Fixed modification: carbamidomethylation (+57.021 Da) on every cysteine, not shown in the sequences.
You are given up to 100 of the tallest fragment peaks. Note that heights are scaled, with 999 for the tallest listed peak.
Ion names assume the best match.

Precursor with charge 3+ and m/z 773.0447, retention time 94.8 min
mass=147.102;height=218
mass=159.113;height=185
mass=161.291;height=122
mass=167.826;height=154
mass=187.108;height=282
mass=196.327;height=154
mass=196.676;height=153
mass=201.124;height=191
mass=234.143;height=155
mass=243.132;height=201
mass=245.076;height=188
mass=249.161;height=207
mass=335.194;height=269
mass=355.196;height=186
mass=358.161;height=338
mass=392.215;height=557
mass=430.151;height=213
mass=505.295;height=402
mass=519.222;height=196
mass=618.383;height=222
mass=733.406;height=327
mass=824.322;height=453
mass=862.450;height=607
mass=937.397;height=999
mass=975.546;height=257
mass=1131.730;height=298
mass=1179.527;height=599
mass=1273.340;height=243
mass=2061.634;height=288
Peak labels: 234.143 is y2, 243.132 is internal-LE, 245.076 is internal-ED, 335.194 is y3, 358.161 is internal-LED, 392.215 is y4, 505.295 is y5, 618.383 is y6, 733.406 is y7, 824.322 is b8, 862.450 is y8, 937.397 is b9, 975.546 is y9, 1179.527 is b11
Top candidate: AANEHEDGLLEYLEDIIGTSK [0.99]
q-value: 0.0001
Protein: Structural maintenance of chromosomes protein (MMYC01_203835, A0A175WAJ9)
Position in protein: 396-416
Observed mass: 2316.112 Da

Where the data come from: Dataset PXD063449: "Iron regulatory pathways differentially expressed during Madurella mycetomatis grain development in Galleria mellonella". The sample was obtained from Madurella mycetomatis. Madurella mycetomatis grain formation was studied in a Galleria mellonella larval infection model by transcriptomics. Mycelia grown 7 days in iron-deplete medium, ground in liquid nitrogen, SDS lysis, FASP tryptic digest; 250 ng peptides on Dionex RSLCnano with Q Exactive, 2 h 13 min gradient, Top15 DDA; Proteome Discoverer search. Sample details: strain: MM55; material: mycelia; treatment: iron limitation; time: 7 days; medium: iron-deplete yeast nitrogen base with glucose and glutamine, pH 6.5; extract: SDS lysate, FASP tryptic digest. Cleaved with trypsin. The measurements used Q Exactive as the mass spectrometer and HCD for fragmentation.